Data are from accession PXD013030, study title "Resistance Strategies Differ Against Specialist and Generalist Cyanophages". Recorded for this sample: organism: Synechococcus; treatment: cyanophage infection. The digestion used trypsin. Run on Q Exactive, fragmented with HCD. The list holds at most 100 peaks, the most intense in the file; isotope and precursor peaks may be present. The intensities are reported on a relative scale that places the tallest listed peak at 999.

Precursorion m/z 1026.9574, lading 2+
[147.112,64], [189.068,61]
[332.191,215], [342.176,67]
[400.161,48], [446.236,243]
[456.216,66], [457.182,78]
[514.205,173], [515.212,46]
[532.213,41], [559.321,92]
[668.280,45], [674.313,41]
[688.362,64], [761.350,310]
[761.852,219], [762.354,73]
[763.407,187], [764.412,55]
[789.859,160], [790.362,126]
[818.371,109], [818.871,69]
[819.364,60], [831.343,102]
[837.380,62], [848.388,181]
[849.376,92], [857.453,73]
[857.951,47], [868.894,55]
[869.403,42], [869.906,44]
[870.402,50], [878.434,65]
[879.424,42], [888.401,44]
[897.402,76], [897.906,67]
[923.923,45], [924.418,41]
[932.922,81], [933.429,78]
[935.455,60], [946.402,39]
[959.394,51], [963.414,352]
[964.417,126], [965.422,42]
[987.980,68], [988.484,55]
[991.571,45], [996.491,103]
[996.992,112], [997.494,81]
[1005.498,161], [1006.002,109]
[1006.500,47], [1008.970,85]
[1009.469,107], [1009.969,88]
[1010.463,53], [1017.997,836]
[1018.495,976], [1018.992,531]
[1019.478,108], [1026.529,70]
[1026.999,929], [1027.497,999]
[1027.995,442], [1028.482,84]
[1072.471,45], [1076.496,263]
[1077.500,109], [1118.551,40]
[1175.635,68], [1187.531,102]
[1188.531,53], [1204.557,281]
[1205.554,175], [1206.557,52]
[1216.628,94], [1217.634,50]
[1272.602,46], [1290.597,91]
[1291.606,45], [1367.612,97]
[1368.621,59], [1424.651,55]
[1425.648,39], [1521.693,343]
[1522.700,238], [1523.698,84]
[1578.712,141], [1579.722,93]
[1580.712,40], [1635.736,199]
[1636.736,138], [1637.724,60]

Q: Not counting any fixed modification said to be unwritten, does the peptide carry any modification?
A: Yes: carbamidomethylation on C14.

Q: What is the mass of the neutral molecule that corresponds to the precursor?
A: The calculation (m/z − 1.00728) × 2 returns 2051.900 Da.

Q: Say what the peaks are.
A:
ion	m/z
y1	147.112
y3	332.191
y4	446.236
y5	559.321
y6	688.362
y7	848.388
y8	963.414
y9	1076.496
y10	1204.557
y11	1367.612
y12	1424.651
y13	1521.693
y13^2	761.350
y14	1578.712
y14^2	789.859
y15	1635.736
y15^2	818.371
y16^2	868.894
y17^2	897.402
y18^2	932.922
b2	189.068
b7	532.213
y17-18^2	888.401
y18-18^2	923.923
b5-18	400.161
b6-18	457.182
b7-18	514.205
b9-18	668.280
b10-18	831.343
b11-18	959.394
b12-18	1072.471
PGYQID internal	674.313
b7-18 isotope	515.212
y13^2 isotope	761.852
y13^2 2nd isotope	762.354
y14^2 isotope	790.362
y15^2 isotope	818.871
y16^2 isotope	869.403
y16^2 2nd isotope	869.906
y16^2 3rd isotope	870.402
y17^2 isotope	897.906
y18-18^2 isotope	924.418
y18^2 isotope	933.429
y8 isotope	964.417
y8 2nd isotope	965.422
y9 isotope	1077.500
y10 isotope	1205.554
y10 2nd isotope	1206.557
y11 isotope	1368.621
y12 isotope	1425.648
y13 isotope	1522.700
y13 2nd isotope	1523.698
y14 isotope	1579.722
y14 2nd isotope	1580.712
y15 isotope	1636.736

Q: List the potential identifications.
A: GMAGTGGPGYQIDC(+57.02)EINGQK (99%)

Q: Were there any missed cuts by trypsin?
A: Missed cleavages: none.

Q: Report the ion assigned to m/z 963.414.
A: At m/z 963.414 the ion is y8, which denotes the last 8 residues (DCEINGQK), charge 1+.

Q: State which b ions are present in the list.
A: b2 and b7.